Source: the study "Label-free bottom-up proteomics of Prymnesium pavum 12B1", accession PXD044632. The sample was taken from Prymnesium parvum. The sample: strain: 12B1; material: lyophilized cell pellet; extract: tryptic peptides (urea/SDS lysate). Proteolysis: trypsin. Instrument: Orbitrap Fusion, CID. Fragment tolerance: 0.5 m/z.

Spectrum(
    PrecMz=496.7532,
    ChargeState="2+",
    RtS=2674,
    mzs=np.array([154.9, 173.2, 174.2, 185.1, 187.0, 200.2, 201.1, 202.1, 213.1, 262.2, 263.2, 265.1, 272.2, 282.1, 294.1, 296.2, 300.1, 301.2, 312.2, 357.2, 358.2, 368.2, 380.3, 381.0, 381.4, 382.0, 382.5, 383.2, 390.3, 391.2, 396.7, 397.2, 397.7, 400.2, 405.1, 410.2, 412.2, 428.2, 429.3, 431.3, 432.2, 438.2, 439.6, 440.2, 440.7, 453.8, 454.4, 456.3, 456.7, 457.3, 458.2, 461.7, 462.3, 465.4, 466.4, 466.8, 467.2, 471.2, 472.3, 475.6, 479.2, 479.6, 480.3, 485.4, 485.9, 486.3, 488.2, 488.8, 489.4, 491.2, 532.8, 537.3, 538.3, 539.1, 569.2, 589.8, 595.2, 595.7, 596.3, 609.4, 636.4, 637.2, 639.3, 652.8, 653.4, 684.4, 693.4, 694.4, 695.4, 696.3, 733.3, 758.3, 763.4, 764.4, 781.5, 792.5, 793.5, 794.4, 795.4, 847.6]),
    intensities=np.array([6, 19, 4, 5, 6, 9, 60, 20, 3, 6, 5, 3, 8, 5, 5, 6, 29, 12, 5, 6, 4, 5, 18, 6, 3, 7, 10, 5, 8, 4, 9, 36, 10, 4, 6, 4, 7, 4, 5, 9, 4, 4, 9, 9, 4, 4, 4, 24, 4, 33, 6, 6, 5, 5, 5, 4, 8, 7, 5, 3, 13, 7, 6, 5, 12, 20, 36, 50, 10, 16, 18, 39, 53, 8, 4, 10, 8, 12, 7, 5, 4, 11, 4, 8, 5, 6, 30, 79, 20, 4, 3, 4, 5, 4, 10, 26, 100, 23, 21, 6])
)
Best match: AEVGVFQDK [confident]
Mass error: -5.7 ppm
Intensity explained: 27%
Protein match: cellulose 1,4-beta-cellobiosidase (non-reducing end) (AB1Y20_002303, A0AB34JAQ8)
Protein positions: 359-367
Fragment assignments: y2 (262.2), y3 (390.3), y4 (537.3), y5 (636.4), y6 (693.4), y7 (792.5), y7 2+ (397.2), b2 (201.1), b3 (300.1), b4 (357.2), b5 (456.3), b3-H2O (282.1), a2 (173.2), a3 (272.2), parent-H2O 2+ (488.2)